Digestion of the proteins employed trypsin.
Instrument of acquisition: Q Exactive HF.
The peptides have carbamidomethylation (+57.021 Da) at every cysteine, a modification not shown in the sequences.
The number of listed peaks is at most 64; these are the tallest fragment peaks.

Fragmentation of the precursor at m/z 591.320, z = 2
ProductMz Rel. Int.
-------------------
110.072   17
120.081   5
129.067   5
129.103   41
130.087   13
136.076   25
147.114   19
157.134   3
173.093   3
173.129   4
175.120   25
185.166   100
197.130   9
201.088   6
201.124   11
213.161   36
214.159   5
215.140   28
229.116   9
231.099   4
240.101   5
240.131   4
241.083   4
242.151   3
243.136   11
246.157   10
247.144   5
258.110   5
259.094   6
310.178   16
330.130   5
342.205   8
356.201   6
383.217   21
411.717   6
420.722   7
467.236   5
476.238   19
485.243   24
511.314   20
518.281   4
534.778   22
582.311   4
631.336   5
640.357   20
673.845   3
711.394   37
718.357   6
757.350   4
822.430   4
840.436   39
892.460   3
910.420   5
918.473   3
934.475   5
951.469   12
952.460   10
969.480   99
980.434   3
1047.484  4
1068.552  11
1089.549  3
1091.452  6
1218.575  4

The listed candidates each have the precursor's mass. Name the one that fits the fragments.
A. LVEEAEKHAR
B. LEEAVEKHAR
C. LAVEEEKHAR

A.

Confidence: confident, 99%
Ions assigned: 185.166 -> a2; 969.480 -> y8; 840.436 -> y7; 711.394 -> y6; 213.161 -> b2; 175.120 -> y1; 485.243 -> y8(2+); 534.778 -> y9(2+); 383.217 -> y3; 640.357 -> y5; 511.314 -> y4; 476.238 -> y8-18(2+); 110.072 -> H immonium; 951.469 -> y8-18; 1068.552 -> y9; 952.460 -> y8-17; 246.157 -> y2; 342.205 -> b3; 420.722 -> y7(2+); 259.094 -> internal EE; 201.088 -> internal EA; 356.201 -> y6(2+); 411.717 -> y7-18(2+); 330.130 -> internal EEA; 241.083 -> internal EE-18; 231.099 -> internal EE-28; 822.430 -> y7-18; 582.311 -> precursor-18(2+); 918.473 -> b8-18; 173.093 -> internal EA-28